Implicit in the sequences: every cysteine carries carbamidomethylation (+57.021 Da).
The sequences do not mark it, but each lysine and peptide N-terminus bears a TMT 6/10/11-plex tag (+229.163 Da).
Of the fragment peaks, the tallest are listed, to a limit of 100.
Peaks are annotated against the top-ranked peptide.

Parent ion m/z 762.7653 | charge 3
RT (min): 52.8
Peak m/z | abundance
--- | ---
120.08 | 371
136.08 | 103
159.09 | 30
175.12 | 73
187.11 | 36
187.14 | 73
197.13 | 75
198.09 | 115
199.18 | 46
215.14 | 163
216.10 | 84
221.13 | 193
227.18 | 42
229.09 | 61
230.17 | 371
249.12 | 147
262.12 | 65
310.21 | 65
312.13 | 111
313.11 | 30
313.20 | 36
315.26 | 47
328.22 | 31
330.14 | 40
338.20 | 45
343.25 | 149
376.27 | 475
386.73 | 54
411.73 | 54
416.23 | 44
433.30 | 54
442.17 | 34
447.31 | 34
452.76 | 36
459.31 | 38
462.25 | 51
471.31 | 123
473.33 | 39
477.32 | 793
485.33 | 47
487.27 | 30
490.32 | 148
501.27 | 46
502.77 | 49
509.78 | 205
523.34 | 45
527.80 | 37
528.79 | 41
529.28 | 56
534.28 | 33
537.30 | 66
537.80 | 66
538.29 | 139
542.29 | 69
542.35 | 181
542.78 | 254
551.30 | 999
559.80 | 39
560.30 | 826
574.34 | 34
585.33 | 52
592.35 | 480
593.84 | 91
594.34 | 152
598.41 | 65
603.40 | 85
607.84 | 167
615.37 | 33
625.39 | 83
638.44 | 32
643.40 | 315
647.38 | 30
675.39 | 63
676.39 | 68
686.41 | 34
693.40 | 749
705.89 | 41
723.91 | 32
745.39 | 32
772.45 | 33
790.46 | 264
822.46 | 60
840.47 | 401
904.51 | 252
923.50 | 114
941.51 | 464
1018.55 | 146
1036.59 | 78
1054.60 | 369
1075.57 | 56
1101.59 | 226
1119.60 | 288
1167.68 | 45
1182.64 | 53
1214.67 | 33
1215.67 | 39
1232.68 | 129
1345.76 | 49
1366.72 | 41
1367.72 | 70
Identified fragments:
120.08,Imm-F
187.14,int TI-CO
197.13,int TI-H2O
198.09,int NT-H2O
199.18,int II-CO
215.14,int TI
216.10,int NT
221.13,int TF-CO
227.18,int II
229.09,int NN
230.17,intact tag
249.12,int TF
262.12,int FN
310.21,int TII-H2O
312.13,int NNT-H2O
315.26,a1
328.22,int TII
330.14,int NNT
338.20,y4-H2O^2+
343.25,b1
376.27,y1
411.73,y5-H2O^2+
459.31,y2-H2O
462.25,y6-H2O^2+
471.31,b2
477.32,y2
527.80,y7^2+
542.35,b3
574.34,y3-H2O
592.35,y3
625.39,b4-H2O
643.40,b4
675.39,y4-H2O
693.40,y4
772.45,b5-H2O
790.46,b5
840.47,y5
904.51,b6
923.50,y6-H2O
941.51,y6
1018.55,b7
1036.59,y7-H2O
1054.60,y7
1101.59,b8-H2O
1119.60,b8
1167.68,y8
1214.67,b9-H2O
1215.67,b9-H2O isotope
1232.68,b9
1345.76,b10
Leading candidate: IQATFNNTIITFTDTK [high]
Molecular formula: C98[13C]8H170N22[15N]2O31
Theoretical neutral mass: 2285.2673 Da
Precursor mass error: +3.0 ppm
Matched intensity: 64%
Bonds covered: 15 of 15
Protein's organism: Oceanidesulfovibrio marinus
Measured neutral mass: 2285.274 Da
Order not shown by the fragments: none

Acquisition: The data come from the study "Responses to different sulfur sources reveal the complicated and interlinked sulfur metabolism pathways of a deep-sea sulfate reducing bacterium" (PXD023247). Biological source: Oceanidesulfovibrio marinus. The enzyme used for digestion was trypsin. Spectra from Q Exactive Plus, fragmentation method HCD.